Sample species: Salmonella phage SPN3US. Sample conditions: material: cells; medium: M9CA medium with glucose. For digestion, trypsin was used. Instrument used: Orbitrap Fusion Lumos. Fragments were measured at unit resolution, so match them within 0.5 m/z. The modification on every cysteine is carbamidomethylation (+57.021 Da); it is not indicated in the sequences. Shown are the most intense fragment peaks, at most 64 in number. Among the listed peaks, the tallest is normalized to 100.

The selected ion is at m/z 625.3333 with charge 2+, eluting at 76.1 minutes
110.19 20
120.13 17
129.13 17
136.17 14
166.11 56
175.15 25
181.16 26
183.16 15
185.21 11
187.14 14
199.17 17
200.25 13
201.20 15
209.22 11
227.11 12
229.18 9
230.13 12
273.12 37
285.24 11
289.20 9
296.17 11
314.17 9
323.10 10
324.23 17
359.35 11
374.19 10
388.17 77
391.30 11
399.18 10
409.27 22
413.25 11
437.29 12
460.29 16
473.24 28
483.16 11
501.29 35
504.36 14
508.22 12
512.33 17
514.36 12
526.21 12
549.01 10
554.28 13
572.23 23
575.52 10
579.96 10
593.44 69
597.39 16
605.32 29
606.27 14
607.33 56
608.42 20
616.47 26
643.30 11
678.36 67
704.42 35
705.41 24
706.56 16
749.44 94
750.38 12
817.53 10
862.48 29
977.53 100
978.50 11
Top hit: [Delta:H(2)C(2)]-VM[Oxidation]DLAAFTLAR
Chance of being right: 90%
Other candidates: none
Mods: an acetaldehyde adduct on the N-terminus and oxidation on M2
Precursor mass error: -1.3 ppm
Share of listed intensity explained: 50%
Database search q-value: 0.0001
Annotation:
175.15 y1
359.35 y3
460.29 y4
607.33 y5
678.36 y6
749.44 y7
862.48 y8
977.53 y9
273.12 b2
388.17 b3
501.29 b4
572.23 b5
643.30 b6
483.16 b4-H2O
554.28 b5-H2O
473.24 a4
616.47 p-H2O++
120.13 imm. F
608.42 y5 M+1
750.38 y7 M+1
978.50 y9 M+1